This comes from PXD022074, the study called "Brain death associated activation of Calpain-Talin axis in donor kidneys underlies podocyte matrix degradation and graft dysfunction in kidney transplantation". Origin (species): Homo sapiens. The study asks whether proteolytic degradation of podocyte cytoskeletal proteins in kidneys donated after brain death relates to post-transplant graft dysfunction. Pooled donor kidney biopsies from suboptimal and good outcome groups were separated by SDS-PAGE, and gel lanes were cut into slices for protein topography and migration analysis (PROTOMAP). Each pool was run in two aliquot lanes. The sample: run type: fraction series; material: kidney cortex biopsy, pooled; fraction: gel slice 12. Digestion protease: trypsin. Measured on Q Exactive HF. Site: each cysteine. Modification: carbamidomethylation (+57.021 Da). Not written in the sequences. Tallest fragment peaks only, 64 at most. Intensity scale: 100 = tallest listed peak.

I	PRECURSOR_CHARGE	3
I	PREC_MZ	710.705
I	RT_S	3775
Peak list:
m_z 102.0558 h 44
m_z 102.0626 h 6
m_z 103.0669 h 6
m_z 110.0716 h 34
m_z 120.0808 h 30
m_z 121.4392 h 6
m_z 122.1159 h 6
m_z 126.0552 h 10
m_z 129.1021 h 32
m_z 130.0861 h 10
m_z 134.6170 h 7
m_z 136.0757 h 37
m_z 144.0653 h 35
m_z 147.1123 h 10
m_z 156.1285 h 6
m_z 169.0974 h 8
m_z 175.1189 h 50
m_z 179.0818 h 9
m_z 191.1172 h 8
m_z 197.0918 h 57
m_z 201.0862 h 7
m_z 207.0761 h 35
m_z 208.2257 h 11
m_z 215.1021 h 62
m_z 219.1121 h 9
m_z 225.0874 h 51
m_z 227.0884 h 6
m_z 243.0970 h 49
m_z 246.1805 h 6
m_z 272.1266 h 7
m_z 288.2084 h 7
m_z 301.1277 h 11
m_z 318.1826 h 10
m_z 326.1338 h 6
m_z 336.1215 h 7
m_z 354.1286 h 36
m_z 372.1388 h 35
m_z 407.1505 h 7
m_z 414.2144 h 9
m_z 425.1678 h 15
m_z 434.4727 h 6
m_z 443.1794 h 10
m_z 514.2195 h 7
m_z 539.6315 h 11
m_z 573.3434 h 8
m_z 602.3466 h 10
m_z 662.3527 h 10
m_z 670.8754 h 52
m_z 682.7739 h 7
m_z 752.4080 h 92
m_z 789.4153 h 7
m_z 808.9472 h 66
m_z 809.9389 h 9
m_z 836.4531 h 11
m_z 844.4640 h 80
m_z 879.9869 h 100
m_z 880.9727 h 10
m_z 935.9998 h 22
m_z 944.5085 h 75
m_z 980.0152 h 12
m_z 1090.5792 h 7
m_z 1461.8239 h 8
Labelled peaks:
  879.99 y14++
  752.41 y11++
  844.46 y13++
  944.51 y15++
  808.95 y12++
  215.10 a2
  670.88 y10++
  225.09 b2-H2O
  175.12 y1
  243.10 b2
  102.06 immonium E
  136.08 immonium Y
  354.13 b3-H2O
  372.14 b3
  144.07 a1
  110.07 immonium H
  120.08 immonium F
  936.00 y15-NH3++
  425.17 b4-H2O
  980.02 y16++
  301.13 int. YH
  662.35 y10-NH3++
  443.18 b4
  602.35 y9++
  414.21 int. IYH
  573.34 y4
  272.13 int. AEA
  514.22 b5
  201.09 int. AE
ID: [+42.0106]-EAEAAIYHLQLFEELRR
Estimated probability: 70%
Neutral mass: 2129.093 Da